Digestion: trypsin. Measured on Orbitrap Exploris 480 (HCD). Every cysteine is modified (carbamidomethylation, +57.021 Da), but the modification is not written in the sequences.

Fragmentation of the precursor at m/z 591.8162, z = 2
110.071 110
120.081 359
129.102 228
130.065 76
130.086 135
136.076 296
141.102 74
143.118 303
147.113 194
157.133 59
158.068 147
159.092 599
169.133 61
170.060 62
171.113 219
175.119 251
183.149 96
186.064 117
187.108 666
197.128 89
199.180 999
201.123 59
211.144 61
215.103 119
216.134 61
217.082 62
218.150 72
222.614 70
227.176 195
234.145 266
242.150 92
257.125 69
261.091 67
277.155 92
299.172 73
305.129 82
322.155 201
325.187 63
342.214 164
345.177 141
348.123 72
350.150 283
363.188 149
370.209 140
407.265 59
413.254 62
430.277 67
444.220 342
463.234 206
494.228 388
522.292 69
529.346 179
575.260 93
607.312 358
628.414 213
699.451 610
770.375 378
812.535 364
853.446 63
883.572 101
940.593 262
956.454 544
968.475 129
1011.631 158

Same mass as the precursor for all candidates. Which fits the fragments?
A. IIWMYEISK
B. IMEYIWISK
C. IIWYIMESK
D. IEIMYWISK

C, sequence IIWYIMESK. The b and y ion matches total 6 for A, 2 for B, 9 for C and 2 for D.

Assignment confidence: 0.99
Ions assigned: 129.102 -> y(1)-18, 130.086 -> y(1)-17, 136.076 -> Y immonium, 147.113 -> y(1), 159.092 -> W immonium, 199.180 -> a(2), 216.134 -> y(2)-18, 227.176 -> b(2), 234.145 -> y(2), 345.177 -> y(3)-18, 348.123 -> internal MES, 363.188 -> y(3), 413.254 -> b(3), 463.234 -> internal IWY, 494.228 -> y(4), 607.312 -> y(5), 770.375 -> y(6), 956.454 -> y(7)
Probable co-eluting peptide: GLAGAIAVVAIAR, 2+, precursor 591.37. Ions: 171.113 -> b(2), 175.119 -> y(1), 242.150 -> b(3), 299.172 -> b(4), 370.209 -> b(5), 430.277 -> y(4), 529.346 -> y(5), 628.414 -> y(6), 699.451 -> y(7), 812.535 -> y(8), 883.572 -> y(9), 940.593 -> y(10), 1011.631 -> y(11)